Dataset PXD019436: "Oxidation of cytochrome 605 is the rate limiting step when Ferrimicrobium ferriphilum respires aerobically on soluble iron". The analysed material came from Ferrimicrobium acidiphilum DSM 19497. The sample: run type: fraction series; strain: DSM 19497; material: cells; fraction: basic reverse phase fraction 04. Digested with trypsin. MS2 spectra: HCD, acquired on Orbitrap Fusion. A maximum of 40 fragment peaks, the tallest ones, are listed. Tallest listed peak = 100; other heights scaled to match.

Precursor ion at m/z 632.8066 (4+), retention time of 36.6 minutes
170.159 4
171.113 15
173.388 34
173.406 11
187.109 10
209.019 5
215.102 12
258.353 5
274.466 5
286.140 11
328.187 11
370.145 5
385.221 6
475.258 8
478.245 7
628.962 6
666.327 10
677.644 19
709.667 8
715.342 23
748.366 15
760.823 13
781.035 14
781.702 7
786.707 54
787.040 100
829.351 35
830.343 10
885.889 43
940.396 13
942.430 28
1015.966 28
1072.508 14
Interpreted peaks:
- 171.113: b2
- 187.109: internal-VD-CO
- 215.102: internal-VD
- 286.140: b3
- 328.187: internal-DVL
- 475.258: internal-DVLF
- 478.245: y4
- 666.327: y6
- 677.644: y17+++
- 715.342: y18+++
- 748.366: y19+++
- 760.823: y13++
- 786.707: y20+++
- 787.040: y20+++ isotope
- 829.351: y14++
- 885.889: y15++
- 940.396: y8
- 942.430: y16++
- 1015.966: y17++
- 1072.508: y18++
Interpretation: AVDVLFILHADHEQNC(cam)STTAMR [near certain]
PTMs: carbamidomethylation on C16; Molecular formula: C107H170N32O35S2; Error: +1.0 ppm; Matched intensity: 80%; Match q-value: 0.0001; Neutral mass: 2527.197 Da; Order not shown by the fragments: A1-V2, A10-Q14, N15-C16, S17-T18, T19-R22